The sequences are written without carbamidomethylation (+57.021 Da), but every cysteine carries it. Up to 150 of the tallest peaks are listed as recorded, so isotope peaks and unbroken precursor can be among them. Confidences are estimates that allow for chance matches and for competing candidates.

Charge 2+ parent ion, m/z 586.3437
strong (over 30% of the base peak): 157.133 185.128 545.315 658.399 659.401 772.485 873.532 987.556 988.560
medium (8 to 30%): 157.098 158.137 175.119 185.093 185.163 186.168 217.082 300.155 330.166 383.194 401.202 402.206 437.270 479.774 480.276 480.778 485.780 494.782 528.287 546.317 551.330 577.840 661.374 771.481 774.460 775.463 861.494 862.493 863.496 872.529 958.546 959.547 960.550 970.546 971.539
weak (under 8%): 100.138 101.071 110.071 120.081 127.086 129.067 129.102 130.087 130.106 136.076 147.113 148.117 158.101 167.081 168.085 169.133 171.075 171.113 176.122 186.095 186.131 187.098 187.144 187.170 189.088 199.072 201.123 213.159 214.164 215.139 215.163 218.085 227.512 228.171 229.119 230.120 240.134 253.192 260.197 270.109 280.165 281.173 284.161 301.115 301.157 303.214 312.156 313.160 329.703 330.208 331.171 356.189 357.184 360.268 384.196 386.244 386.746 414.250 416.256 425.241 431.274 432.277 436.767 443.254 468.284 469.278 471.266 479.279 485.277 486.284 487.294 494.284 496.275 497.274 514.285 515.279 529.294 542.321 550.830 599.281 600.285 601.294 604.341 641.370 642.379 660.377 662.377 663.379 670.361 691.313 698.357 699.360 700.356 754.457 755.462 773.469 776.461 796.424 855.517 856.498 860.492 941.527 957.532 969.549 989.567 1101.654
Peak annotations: {"175.12": "y1 +R", "303.21": "y2 +K", "431.27": "y3 +Q", "545.32": "y4 +N", "658.40": "y5 +L", "329.70": "y5²⁺", "771.48": "y6 +I", "386.24": "y6²⁺", "872.53": "y7 +T", "436.77": "y7²⁺", "987.56": "y8 +D", "494.28": "y8²⁺", "550.83": "y9²⁺ +L", "185.13": "b2 +AL", "300.16": "b3 +D", "401.20": "b4 +T", "514.29": "b5 +I", "414.25": "y3-NH3", "528.29": "y4-NH3", "641.37": "y5-NH3", "754.46": "y6-NH3", "969.55": "y8-H2O", "485.28": "y8-H2O²⁺", "383.19": "b4-H2O", "496.28": "b5-H2O", "157.13": "a2", "187.14": "int(TI-CO)", "189.09": "int(DT-CO)", "199.07": "int(DT-H2O)", "201.12": "int(LD-CO)", "215.14": "int(TI)", "217.08": "int(DT)", "229.12": "int(LD)", "312.16": "int(LDT-H2O)", "330.17": "int(LDT)", "469.28": "int(ILNQ)", "101.07": "imm(Q)", "158.14": "a2 13C", "176.12": "y1 13C", "186.13": "b2 13C", "218.09": "int(DT) 13C", "230.12": "int(LD) 13C", "301.16": "b3 13C", "313.16": "int(LDT-H2O) 13C", "330.21": "y5²⁺ 13C", "331.17": "int(LDT) 13C", "384.20": "b4-H2O 13C", "402.21": "b4 13C", "432.28": "y3 13C", "529.29": "y4-NH3 13C", "546.32": "y4 13C"}
Proposed sequence: ALDTILNQKR
Reliability: 99%
Mass error: +0.7 ppm
Bond coverage: 9 of 9
Protein match: ATP synthase subunit alpha, mitochondrial (ATP1, P07251)
Location: 216-225
Measured neutral mass: 1170.673 Da
Specificity: one end was not made by the enzyme
Order not shown by the fragments: none

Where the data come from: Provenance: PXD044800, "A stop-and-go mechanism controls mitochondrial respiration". Source species: Saccharomyces cerevisiae. The sample: material: mitochondria. Enzymatic digestion was performed using trypsin. For these measurements the instrument was Orbitrap Exploris 480.